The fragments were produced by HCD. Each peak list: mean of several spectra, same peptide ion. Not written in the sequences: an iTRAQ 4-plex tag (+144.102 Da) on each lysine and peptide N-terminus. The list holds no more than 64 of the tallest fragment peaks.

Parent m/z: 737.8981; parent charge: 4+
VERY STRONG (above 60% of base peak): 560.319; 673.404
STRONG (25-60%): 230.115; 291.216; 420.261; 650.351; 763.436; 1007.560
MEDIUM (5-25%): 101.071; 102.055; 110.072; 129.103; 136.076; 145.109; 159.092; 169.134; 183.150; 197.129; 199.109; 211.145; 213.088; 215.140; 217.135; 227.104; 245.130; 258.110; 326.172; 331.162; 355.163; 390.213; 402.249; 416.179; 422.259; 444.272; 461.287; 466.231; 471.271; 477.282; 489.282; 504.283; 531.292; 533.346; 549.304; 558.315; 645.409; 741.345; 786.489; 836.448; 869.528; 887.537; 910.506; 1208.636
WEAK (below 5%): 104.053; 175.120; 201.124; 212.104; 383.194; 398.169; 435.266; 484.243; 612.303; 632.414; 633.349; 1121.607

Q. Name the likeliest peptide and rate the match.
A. GTSVALITPVEGTQEISNPFITEEK - very high

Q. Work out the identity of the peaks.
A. 291.216 (y1), 420.261 (y2), 549.304 (y3), 650.351 (y4), 763.436 (y5), 910.506 (y6), 1007.560 (y7), 504.283 (y7^2), 1121.607 (y8), 1208.636 (y9), 390.213 (b3), 489.282 (b4), 560.319 (b5), 673.404 (b6), 786.489 (b7), 887.537 (b8), 402.249 (y2-H2O), 531.292 (y3-H2O), 471.271 (b4-H2O), 869.528 (b8-H2O), 461.287 (a4), 645.409 (a6), 169.134 (PV-CO internal), 197.129 (PV internal), 199.109 (TP internal), 201.124 (IS internal), 212.104 (NP internal), 215.140 (IT internal), 217.135 (PF-CO internal), 230.115 (TQ internal), 245.130 (PF internal), 258.110 (QE internal), 326.172 (PVE internal), 383.194 (PVEG internal), 416.179 (EGTQ internal), 484.243 (PVEGT internal), 612.303 (PVEGTQ internal), 101.071 (immonium Q), 102.055 (immonium E), 145.109 (whole tag)

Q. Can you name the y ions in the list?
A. y1, y2, y3, y4, y5, y6, y7, y8 and y9.